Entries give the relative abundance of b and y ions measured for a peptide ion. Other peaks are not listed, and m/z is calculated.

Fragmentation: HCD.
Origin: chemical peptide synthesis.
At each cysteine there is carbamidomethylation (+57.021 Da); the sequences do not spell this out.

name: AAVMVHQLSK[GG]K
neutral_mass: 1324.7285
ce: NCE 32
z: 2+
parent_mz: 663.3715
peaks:
1084.593 509 y8
953.553 380 y7
854.484 999 y6
737.376 220 b7
717.425 220 y5
609.318 190 b6
592.334 230 y9++
589.367 390 y4
542.800 260 y8++
477.280 170 y7++
476.283 350 y3
427.746 509 y6++
389.251 290 y2
373.190 390 b4
242.150 849 b3
147.113 340 y1
143.081 210 b2

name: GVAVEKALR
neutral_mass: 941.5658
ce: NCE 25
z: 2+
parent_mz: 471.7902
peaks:
786.483 460 y7
768.461 30 b8
715.446 280 y6
655.377 10 b7
616.378 639 y5
487.335 250 y4
456.245 60 b5
443.279 60 y8++
393.745 999 y7++
359.240 140 y3
358.227 260 y6++
327.203 90 b4
308.692 30 y5++
288.203 40 y2
228.134 390 b3
175.119 70 y1
157.097 190 b2

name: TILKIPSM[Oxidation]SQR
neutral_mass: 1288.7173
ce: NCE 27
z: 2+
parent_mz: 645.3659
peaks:
1075.593 80 y9
962.509 130 y8
834.414 330 y7
721.330 999 y6
624.277 20 y5
594.842 20 y10++
569.402 400 b5
538.300 250 y9++
481.758 110 y8++
456.318 130 b4
417.711 20 y7++
361.169 10 y6++
328.223 130 b3
215.139 220 b2
175.119 20 y1